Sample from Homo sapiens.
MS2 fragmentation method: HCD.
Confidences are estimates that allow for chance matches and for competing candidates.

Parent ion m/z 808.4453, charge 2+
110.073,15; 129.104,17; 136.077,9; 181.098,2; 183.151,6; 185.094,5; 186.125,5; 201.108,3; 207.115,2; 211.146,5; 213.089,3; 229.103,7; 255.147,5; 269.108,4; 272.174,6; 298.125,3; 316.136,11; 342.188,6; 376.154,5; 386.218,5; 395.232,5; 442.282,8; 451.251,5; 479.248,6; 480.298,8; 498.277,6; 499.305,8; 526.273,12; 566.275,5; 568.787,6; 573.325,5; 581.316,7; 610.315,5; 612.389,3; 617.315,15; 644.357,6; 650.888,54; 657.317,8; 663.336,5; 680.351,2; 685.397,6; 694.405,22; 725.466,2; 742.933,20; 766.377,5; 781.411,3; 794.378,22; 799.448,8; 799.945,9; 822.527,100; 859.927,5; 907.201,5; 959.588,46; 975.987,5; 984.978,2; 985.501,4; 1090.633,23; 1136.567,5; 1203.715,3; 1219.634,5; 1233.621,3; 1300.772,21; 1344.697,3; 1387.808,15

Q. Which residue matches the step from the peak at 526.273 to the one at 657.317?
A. Spacing 131.044 -> methionine (M), residue mass 131.040.

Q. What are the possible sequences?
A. MPSPIMHPLILNPR
Reliability: confident

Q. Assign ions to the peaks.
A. 110.07 -> H immonium; 183.15 -> internal PI-28; 185.09 -> internal PS; 201.11 -> a2; 211.15 -> internal PI; 229.10 -> b2; 255.15 -> y2-17; 269.11 -> internal MH; 272.17 -> y2; 298.13 -> b3-18; 316.14 -> b3; 342.19 -> internal PIM; 386.22 -> y3; 395.23 -> internal PSPI; 479.25 -> internal PIMH; 480.30 -> y8^2+; 498.28 -> a5; 499.31 -> y4; 526.27 -> b5; 612.39 -> y5; 650.89 -> y11^2+; 657.32 -> b6; 663.34 -> internal PSPIMH; 685.40 -> y12-18^2+; 694.41 -> y12^2+; 742.93 -> y13^2+; 766.38 -> a7; 794.38 -> b7; 799.45 -> precursor-18^2+; 799.95 -> precursor-17^2+; 822.53 -> y7; 959.59 -> y8; 1090.63 -> y9; 1203.72 -> y10; 1300.77 -> y11; 1387.81 -> y12